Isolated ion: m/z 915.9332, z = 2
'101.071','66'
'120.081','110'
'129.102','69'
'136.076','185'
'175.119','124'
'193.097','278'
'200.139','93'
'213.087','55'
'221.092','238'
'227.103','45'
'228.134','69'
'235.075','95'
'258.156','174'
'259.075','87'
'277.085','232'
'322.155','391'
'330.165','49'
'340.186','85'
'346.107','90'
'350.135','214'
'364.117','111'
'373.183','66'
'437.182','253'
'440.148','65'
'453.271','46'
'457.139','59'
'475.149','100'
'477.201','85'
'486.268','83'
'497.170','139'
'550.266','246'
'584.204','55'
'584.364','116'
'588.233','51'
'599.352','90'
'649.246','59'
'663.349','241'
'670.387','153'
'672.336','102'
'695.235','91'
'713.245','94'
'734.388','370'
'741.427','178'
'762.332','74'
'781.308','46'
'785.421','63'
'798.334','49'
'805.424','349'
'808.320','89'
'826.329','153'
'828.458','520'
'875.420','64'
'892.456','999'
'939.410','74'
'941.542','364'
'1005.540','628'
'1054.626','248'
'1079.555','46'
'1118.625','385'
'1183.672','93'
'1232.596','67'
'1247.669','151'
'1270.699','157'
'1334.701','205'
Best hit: GYEM[+15.9949]SELLSAALLDM[+15.9949]R, 0.99
Modified residues: oxidation on M4 and oxidation on M15
Mass error: -1.1 ppm
Cleavages seen: 14 of 15
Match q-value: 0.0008
Order not fixed by the main ion series: G1-Y2
Identified fragments:
'101.071','66' [?]
'120.081','110' [?]
'129.102','69' [?]
'136.076','185' [immonium Y]
'175.119','124' [y1]
'193.097','278' [a2]
'200.139','93' [?]
'213.087','55' [?]
'221.092','238' [b2]
'227.103','45' [?]
'228.134','69' [?]
'235.075','95' [M[+15.9949]S internal]
'258.156','174' [y2-CH4SO]
'259.075','87' [EM[+15.9949]-H2O internal]
'277.085','232' [EM[+15.9949] internal]
'322.155','391' [y2]
'330.165','49' [SEL internal]
'340.186','85' [?]
'346.107','90' [EM[+15.9949]S-H2O internal]
'350.135','214' [b3]
'364.117','111' [EM[+15.9949]S internal]
'373.183','66' [y3-CH4SO]
'437.182','253' [y3]
'440.148','65' [YEM[+15.9949] internal]
'453.271','46' [?]
'457.139','59' [?]
'475.149','100' [?]
'477.201','85' [M[+15.9949]SEL internal]
'486.268','83' [y4-CH4SO]
'497.170','139' [b4]
'550.266','246' [y4]
'584.204','55' [b5]
'584.364','116' [?]
'588.233','51' [?]
'599.352','90' [y5-CH4SO]
'649.246','59' [b6-CH4SO]
'663.349','241' [y5]
'670.387','153' [y6-CH4SO]
'672.336','102' [?]
'695.235','91' [b6-H2O]
'713.245','94' [b6]
'734.388','370' [y6]
'741.427','178' [y7-CH4SO]
'762.332','74' [b7-CH4SO]
'781.308','46' [?]
'785.421','63' [?]
'798.334','49' [a7]
'805.424','349' [y7]
'808.320','89' [b7-H2O]
'826.329','153' [b7]
'828.458','520' [y8-CH4SO]
'875.420','64' [b8-CH4SO]
'892.456','999' [y8]
'939.410','74' [b8]
'941.542','364' [y9-CH4SO]
'1005.540','628' [y9]
'1054.626','248' [y10-CH4SO]
'1079.555','46' [?]
'1118.625','385' [y10]
'1183.672','93' [y11-CH4SO]
'1232.596','67' [?]
'1247.669','151' [y11]
'1270.699','157' [y12-CH4SO]
'1334.701','205' [y12]

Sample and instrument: Enzymatic digestion was performed using trypsin. Acquisition details: instrument Orbitrap Exploris 480, fragmentation HCD.